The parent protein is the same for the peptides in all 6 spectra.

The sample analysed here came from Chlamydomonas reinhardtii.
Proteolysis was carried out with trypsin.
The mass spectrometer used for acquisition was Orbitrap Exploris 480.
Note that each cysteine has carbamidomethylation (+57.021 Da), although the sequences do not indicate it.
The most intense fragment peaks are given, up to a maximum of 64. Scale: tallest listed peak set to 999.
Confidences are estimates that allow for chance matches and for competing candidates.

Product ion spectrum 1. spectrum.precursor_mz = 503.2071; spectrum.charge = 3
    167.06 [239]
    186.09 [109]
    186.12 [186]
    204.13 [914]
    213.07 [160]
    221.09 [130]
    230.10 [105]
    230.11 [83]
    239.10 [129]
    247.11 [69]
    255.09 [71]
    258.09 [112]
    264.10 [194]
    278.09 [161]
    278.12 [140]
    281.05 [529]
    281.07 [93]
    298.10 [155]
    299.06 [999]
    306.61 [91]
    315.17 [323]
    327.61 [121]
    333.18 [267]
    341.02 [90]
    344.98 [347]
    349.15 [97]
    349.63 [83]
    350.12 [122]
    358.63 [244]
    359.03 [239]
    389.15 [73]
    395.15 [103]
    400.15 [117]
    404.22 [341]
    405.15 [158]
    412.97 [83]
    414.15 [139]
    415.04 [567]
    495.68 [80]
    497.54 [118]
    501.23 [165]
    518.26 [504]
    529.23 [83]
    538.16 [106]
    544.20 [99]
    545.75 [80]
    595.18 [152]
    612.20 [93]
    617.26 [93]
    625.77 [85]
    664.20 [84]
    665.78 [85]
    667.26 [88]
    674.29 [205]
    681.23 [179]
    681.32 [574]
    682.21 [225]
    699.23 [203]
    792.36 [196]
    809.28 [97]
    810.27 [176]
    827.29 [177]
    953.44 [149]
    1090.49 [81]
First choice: CPCHGSQYNAEGK 99%
Ions assigned: 204.13 is y2, 333.18 is y3, 404.22 is y4, 518.26 is y5, 681.32 is y6, 953.44 is y9, 1090.49 is y10, 545.75 is y10^2+, 625.77 is y11^2+, 674.29 is y12^2+, 258.09 is b2, 278.09 is b4^2+, 612.20 is b5, 306.61 is b5^2+, 699.23 is b6, 350.12 is b6^2+, 827.29 is b7, 414.15 is b7^2+, 495.68 is b8^2+, 186.12 is y2-H2O, 315.17 is y3-H2O, 501.23 is y5-NH3, 792.36 is y7-NH3, 617.26 is y11-NH3^2+, 665.78 is y12-NH3^2+, 681.23 is b6-H2O, 809.28 is b7-H2O, 810.27 is b7-NH3, 405.15 is b7-H2O^2+, 230.10 is a2, 497.54 is parent-NH3^3+, 186.09 is NA internal, 278.12 is YN internal, 298.10 is CH internal, 349.15 is YNA internal, 395.15 is PCH internal, 667.26 is PCHGSQ internal

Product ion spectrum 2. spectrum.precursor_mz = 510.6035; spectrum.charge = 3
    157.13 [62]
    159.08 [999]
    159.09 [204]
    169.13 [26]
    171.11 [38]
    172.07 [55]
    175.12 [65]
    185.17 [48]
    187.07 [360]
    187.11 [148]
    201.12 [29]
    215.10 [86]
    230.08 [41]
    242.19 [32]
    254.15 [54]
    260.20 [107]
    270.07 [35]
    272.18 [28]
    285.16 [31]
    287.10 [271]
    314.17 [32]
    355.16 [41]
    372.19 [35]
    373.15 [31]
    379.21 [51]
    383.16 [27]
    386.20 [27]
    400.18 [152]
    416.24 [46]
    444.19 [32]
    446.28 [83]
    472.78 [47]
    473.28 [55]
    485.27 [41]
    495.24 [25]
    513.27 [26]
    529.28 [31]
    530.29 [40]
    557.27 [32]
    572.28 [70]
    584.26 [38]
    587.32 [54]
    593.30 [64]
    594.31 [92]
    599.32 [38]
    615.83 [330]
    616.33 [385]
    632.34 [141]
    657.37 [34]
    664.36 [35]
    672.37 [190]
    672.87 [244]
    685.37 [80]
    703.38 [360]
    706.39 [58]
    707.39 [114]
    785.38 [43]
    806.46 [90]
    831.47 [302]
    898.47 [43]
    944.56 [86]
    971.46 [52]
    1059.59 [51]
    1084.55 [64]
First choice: DALGNDIKAGEWLK 99%
Ions assigned: 260.20 is y2, 446.28 is y3, 632.34 is y5, 703.38 is y6, 831.47 is y7, 416.24 is y7^2+, 944.56 is y8, 472.78 is y8^2+, 1059.59 is y9, 530.29 is y9^2+, 587.32 is y10^2+, 615.83 is y11^2+, 672.37 is y12^2+, 187.07 is b2, 898.47 is b9, 242.19 is y2-H2O, 685.37 is y6-H2O, 159.08 is a2, 171.11 is LG internal, 172.07 is GN internal, 230.08 is ND internal, 285.16 is LGN internal, 287.10 is GND internal, 373.15 is GEW internal, 386.20 is KAGE internal, 400.18 is LGND internal, 444.19 is AGEW internal, 159.09 is immonium W, 473.28 is y8^2+ M+1, 616.33 is y11^2+ M+1, 672.87 is y12^2+ M+1

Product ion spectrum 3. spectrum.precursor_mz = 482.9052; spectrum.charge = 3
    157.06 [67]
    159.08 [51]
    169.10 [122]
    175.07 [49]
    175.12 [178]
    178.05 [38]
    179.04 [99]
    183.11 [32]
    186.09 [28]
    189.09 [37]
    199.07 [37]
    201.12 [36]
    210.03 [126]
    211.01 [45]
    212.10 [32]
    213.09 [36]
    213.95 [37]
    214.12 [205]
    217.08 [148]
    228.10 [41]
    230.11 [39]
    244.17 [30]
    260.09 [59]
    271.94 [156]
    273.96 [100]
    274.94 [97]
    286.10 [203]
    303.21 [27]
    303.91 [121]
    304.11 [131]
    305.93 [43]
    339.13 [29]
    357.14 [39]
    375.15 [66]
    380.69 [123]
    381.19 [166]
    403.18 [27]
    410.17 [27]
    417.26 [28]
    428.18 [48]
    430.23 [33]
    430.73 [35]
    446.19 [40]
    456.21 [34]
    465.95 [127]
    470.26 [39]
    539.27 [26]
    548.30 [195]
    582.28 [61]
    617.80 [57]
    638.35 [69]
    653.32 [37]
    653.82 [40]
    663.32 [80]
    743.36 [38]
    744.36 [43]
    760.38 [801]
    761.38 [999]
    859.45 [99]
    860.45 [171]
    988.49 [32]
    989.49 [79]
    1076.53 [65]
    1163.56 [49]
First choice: AAAASSEVPDMNKR 99%
Ions assigned: 175.12 is y1, 303.21 is y2, 417.26 is y3, 548.30 is y4, 663.32 is y5, 760.38 is y6, 380.69 is y6^2+, 859.45 is y7, 430.23 is y7^2+, 988.49 is y8, 214.12 is b3, 743.36 is y6-NH3, 212.10 is AAS-H2O internal, 230.11 is AAS internal, 286.10 is SSE-H2O internal, 304.11 is SSE internal, 375.15 is ASSE internal, 403.18 is SSEV internal, 430.73 is y7^2+ M+1

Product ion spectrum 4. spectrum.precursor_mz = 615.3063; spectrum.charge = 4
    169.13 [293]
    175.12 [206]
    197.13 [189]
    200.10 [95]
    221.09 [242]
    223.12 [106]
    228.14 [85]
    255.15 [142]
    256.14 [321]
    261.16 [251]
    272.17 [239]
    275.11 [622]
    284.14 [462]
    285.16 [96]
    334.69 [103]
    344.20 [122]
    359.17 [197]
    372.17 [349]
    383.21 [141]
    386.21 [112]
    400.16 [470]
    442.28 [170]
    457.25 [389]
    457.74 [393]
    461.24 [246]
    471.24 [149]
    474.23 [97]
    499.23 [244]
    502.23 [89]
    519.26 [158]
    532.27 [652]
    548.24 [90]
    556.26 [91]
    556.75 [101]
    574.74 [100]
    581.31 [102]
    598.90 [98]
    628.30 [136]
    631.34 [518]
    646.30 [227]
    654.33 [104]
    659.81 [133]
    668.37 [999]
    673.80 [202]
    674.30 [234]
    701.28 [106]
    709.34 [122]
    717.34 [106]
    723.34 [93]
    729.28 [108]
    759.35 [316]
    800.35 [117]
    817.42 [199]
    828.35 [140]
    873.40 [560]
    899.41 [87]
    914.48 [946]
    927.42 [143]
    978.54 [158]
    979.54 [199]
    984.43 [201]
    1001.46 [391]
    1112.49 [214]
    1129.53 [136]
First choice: YGLNAVCTHLGCVVPWVAAENK 99%
Ions assigned: 261.16 is y2, 461.24 is y4, 532.27 is y5, 631.34 is y6, 817.42 is y7, 914.48 is y8, 457.74 is y8^2+, 221.09 is b2, 519.26 is b5, 673.80 is b12^2+, 723.34 is b13^2+, 502.23 is b5-NH3, 285.16 is GLN internal, 359.17 is CVV internal, 383.21 is VPW internal, 654.33 is PWVAAE internal, 674.30 is b12^2+ M+1

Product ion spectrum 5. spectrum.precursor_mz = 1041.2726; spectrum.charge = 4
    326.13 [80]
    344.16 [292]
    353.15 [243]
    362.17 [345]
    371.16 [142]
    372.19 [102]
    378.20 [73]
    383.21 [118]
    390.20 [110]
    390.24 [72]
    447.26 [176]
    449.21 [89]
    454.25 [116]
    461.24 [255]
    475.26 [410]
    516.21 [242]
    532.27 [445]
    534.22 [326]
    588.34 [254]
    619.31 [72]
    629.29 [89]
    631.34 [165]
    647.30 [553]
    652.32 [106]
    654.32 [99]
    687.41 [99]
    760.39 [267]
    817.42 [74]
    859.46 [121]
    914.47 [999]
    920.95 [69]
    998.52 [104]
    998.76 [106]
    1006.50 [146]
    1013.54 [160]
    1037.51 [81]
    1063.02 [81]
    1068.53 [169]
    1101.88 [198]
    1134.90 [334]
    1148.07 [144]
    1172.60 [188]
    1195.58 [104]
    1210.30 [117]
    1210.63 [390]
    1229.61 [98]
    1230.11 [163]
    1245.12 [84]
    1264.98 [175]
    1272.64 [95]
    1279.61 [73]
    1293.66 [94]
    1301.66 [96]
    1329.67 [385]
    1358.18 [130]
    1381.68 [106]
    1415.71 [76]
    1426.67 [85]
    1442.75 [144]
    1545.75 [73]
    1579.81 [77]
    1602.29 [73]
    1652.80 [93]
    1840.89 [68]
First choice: GDPTYLIVTADSTIEKYGLNAVCTHLGCVVPWVAAENK 99%
Ions assigned: 390.20 is y3, 461.24 is y4, 532.27 is y5, 631.34 is y6, 817.42 is y7, 914.47 is y8, 1013.54 is y9, 1272.64 is y11, 1329.67 is y12, 1442.75 is y13, 1579.81 is y14, 1840.89 is y16, 920.95 is y16^2+, 1063.02 is y19^2+, 1148.07 is y21^2+, 1229.61 is y22^2+, 1293.66 is y23^2+, 1358.18 is y24^2+, 1101.88 is y30^3+, 1134.90 is y31^3+, 1172.60 is y32^3+, 1210.30 is y33^3+, 371.16 is b4, 534.22 is b5, 647.30 is b6, 760.39 is b7, 859.46 is b8, 372.19 is y3-H2O, 353.15 is b4-H2O, 516.21 is b5-H2O, 629.29 is b6-H2O, 619.31 is a6, 344.16 is PTY-H2O internal, 362.17 is PTY internal, 378.20 is TYL internal, 383.21 is VPW internal, 390.24 is YLI internal, 454.25 is PWVA internal, 475.26 is PTYL internal, 588.34 is PTYLI internal, 654.32 is PWVAAE internal, 687.41 is PTYLIV internal, 1210.63 is y33^3+ M+1, 1230.11 is y22^2+ M+1

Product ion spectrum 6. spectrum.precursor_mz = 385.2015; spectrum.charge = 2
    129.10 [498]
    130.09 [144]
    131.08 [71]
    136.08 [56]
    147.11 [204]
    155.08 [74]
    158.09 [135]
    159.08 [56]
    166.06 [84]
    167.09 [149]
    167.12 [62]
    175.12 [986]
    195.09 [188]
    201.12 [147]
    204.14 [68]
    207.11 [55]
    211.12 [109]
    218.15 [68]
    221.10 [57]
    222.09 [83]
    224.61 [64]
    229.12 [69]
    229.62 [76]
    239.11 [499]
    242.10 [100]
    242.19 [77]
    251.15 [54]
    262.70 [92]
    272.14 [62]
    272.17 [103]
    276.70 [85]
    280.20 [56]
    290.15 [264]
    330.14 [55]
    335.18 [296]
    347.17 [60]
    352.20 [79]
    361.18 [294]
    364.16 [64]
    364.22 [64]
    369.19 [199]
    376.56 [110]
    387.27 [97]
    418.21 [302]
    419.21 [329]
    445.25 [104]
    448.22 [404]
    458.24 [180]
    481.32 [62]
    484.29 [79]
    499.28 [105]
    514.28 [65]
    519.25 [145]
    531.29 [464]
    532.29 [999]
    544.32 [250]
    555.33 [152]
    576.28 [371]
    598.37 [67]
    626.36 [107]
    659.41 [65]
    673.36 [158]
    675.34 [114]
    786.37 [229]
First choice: THLAGDR 98%
Ions assigned: 175.12 is y1, 290.15 is y2, 347.17 is y3, 418.21 is y4, 531.29 is y5, 239.11 is b2, 352.20 is b3, 158.09 is y1-NH3, 272.14 is y2-H2O, 330.14 is y3-NH3, 221.10 is b2-H2O, 211.12 is a2

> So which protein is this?
Cytochrome b6-f complex iron-sulfur subunit, chloroplastic (petC, P49728).

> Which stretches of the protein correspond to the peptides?
AAAASSEVPDMNKR (29-42), DALGNDIKAGEWLK (84-97), THLAGDR (98-104), GDPTYLIVTADSTIEKYGLNAVCTHLGCVVPWVAAENK (112-149), YGLNAVCTHLGCVVPWVAAENK (128-149), CPCHGSQYNAEGK (152-164).

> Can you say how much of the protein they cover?
42% of the protein: 86 of 206 residues.